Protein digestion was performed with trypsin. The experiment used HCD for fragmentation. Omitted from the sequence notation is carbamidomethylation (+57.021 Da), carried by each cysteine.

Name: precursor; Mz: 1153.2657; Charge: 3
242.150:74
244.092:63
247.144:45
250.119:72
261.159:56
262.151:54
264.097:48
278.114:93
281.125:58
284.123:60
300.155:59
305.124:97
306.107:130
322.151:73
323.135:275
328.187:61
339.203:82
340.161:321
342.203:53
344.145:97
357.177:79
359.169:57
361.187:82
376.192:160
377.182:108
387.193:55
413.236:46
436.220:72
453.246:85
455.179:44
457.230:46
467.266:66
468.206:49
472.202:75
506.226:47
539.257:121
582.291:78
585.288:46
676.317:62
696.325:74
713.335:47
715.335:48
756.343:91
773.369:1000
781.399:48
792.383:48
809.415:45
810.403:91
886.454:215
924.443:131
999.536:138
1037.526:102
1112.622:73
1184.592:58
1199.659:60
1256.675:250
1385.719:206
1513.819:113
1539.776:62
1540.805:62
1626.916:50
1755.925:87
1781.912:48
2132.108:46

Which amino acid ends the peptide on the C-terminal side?
Arginine [R].

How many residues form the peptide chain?
It contains 30 residues.

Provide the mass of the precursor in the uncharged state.
With 1.00728 as the proton mass, (m/z − 1.00728) × 3 = 3456.775 Da.

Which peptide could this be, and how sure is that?
ENSQLQDLDIFVNSVEIKEGSLLLPHYNSR [0.90]

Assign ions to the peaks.
internal-QL at 242.150, b2 at 244.092, internal-FV at 247.144, internal-YN-CO at 250.119, internal-IF at 261.159, y2 at 262.151, internal-YN at 278.114, internal-LDI at 342.203, internal-DLD at 344.145, internal-LQD at 357.177, y3-NH3 at 359.169, internal-FVN at 361.187, y3 at 376.192, y6 2+ at 387.193, internal-DLDI at 457.230, internal-QDLD at 472.202, y4 at 539.257, y5 at 676.317, y6-NH3 at 756.343, y6 at 773.369, y7 at 886.454, y8 at 999.536, y9 at 1112.622, y10 at 1199.659, y11 at 1256.675, y12 at 1385.719, y13 at 1513.819, y15 at 1755.925

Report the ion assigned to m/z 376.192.
That's y3 at m/z 376.192, in other words the last 3 residues (NSR), charge 1+.

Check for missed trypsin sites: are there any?
1 left uncut: after K18.

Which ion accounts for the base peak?
You are looking at y6 at m/z 773.369, which corresponds to the last 6 residues (PHYNSR), charge 1+.

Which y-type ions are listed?
y2, y3, y4, y5, y6, y7, y8, y9, y10, y11, y12, y13 and y15.